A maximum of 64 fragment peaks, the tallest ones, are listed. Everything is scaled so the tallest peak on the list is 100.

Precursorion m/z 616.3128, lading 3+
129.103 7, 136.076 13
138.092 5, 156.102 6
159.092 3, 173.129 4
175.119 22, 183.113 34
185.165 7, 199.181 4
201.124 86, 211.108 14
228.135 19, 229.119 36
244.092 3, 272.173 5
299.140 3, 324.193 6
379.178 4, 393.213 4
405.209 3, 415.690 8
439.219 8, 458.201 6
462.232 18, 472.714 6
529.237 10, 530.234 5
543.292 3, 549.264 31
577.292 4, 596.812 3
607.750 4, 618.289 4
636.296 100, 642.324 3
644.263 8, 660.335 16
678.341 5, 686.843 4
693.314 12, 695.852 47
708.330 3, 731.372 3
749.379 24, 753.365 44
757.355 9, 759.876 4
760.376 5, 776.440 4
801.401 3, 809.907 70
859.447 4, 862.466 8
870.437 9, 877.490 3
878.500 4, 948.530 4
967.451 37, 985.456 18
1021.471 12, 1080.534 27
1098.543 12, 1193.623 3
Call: EVLDAGREDIISSGTER
Conf.: 99%
Modified residues: none
Elemental formula: C75H127N23O31
Theoretical neutral mass: 1845.9068 Da
Precursor error: +5.3 ppm
Measured neutral mass: 1845.917 Da
Ion assignments:
y6	636.296
a2	201.124
y15^2	809.907
y13^2	695.852
y14^2	753.365
b9-H2O	967.451
b2	229.119
y5	549.264
b10-H2O	1080.534
y7	749.379
y1	175.119
y4	462.232
b9	985.456
y12^2	660.335
b2-H2O	211.108
b10	1098.543
b8	870.437
b4-H2O	439.219
y8	862.466
b3-H2O	324.193
internal GRED	458.201
y16^2	859.447
y6-H2O	618.289
y13-H2O^2	686.843
b11-H2O	1193.623
y15-NH3^2	801.401
y3	405.209
y7-H2O	731.372
internal DAG	244.092

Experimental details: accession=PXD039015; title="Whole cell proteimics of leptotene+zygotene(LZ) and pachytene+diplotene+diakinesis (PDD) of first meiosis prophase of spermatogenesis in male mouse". Biological source: Mus musculus. The digestion used trypsin. Spectra from Q Exactive Plus, fragmentation method HCD.